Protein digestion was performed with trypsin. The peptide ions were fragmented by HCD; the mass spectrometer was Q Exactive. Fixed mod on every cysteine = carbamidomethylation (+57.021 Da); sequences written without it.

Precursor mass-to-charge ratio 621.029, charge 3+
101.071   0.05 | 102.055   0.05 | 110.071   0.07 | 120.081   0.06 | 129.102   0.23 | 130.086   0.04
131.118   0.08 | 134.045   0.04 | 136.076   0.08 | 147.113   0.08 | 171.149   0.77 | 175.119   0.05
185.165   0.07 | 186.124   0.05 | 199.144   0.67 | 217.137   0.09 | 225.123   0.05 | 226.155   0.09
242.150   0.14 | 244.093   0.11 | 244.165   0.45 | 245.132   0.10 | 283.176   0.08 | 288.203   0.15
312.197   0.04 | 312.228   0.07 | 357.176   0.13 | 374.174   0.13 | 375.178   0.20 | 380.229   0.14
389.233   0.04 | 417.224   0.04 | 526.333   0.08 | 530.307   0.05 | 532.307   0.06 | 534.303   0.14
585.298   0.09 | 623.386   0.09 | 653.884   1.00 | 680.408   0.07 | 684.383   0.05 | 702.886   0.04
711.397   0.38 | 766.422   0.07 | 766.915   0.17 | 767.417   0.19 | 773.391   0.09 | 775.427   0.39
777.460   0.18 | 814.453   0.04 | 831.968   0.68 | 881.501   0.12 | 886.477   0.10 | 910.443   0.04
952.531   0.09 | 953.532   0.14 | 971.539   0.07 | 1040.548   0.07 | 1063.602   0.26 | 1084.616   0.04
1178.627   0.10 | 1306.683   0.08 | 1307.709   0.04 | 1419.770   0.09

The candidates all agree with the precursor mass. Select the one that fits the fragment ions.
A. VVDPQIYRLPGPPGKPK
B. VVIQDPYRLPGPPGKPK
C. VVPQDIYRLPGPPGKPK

Select B (VVIQDPYRLPGPPGKPK).

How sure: 0.99
Marked peaks:
101.071,imm. Q
129.102,y1-H2O
130.086,y1-NH3
136.076,imm. Y
147.113,y1
171.149,a2
186.124,internal GK
199.144,b2
226.155,y2-H2O
242.150,internal IQ
244.093,internal QD
244.165,y2
283.176,internal PGK
312.197,y6^2
312.228,b3
357.176,internal IQD
380.229,internal PPGK
389.233,y8^2
417.224,internal PYR
526.333,y5
530.307,internal PYRL
534.303,internal PGPPGK
623.386,y6
653.884,y12^2
680.408,y7
684.383,internal PYRLPG
702.886,y13-NH3^2
711.397,y13^2
766.422,y14-H2O^2
766.915,y14-NH3^2
767.417,y14-NH3^2 M+1
775.427,y14^2
777.460,y8
831.968,y15^2
881.501,y16^2
1084.616,b9